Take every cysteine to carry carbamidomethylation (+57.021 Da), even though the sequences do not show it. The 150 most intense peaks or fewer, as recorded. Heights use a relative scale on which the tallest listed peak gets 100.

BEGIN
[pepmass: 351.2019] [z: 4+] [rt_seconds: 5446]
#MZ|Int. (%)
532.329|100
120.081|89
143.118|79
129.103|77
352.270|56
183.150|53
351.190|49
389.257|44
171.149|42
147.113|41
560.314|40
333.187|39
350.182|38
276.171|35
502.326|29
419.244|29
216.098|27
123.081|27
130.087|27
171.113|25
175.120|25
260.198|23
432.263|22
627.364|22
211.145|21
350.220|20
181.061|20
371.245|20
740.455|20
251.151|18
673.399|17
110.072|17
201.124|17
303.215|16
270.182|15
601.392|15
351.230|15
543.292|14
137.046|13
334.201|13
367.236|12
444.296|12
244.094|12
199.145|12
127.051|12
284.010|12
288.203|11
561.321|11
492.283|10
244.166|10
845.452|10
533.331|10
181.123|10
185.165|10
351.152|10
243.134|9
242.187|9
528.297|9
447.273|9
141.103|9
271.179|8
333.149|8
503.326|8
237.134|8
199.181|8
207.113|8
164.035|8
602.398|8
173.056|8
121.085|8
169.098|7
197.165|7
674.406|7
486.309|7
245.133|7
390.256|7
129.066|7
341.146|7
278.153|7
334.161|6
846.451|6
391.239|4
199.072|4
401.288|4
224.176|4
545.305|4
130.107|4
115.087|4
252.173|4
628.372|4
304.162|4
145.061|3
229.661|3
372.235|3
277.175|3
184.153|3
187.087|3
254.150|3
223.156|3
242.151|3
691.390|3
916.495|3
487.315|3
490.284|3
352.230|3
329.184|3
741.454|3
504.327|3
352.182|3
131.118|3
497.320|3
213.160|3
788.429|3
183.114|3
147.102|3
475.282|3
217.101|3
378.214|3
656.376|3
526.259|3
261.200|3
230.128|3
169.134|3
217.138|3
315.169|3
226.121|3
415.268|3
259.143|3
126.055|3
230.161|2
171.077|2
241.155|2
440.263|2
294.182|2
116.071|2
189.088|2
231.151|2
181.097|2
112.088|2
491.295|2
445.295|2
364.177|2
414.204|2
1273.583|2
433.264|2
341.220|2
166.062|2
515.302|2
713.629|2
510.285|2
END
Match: FKLPAGDLQERK - 0.99
Molecular formula: C63H104N18O18
Bond coverage: 9 of 11
Measured neutral mass: 1400.778 Da
Order not fixed by the main ion series: F1-K2, Q9-E10
Identified fragments:
- 147.113: y1 +K
- 303.215: y2 +R
- 560.314: y4 +QE
- 673.399: y5 +L
- 788.429: y6 +D
- 845.452: y7 +G
- 916.495: y8 +A
- 276.171: b2 +FK
- 389.257: b3 +L
- 486.309: b4 +P
- 129.103: y1-H2O
- 130.087: y1-NH3
- 543.292: y4-NH3
- 656.376: y5-NH3
- 259.143: b2-NH3
- 371.245: b3-H2O
- 226.121: int PAG
- 244.094: int AGD
- 341.146: int PAGD
- 112.088: immonium R-NH3
- 120.081: immonium F
- 121.085: immonium F iso1
- 130.107: y1-H2O iso1
- 277.175: b2 iso1
- 390.256: b3 iso1
- 487.315: b4 iso1
- 561.321: y4 iso1
- 674.406: y5 iso1
- 846.451: y7 iso1

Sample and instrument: The origin of the sample is Homo sapiens. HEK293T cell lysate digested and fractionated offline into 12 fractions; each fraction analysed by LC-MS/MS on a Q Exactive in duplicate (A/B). Experimental condition: strain: HEK293T; material: cells; method: Q Exactive, data-dependent MS/MS. enzyme=trypsin. Fragmentation method: HCD.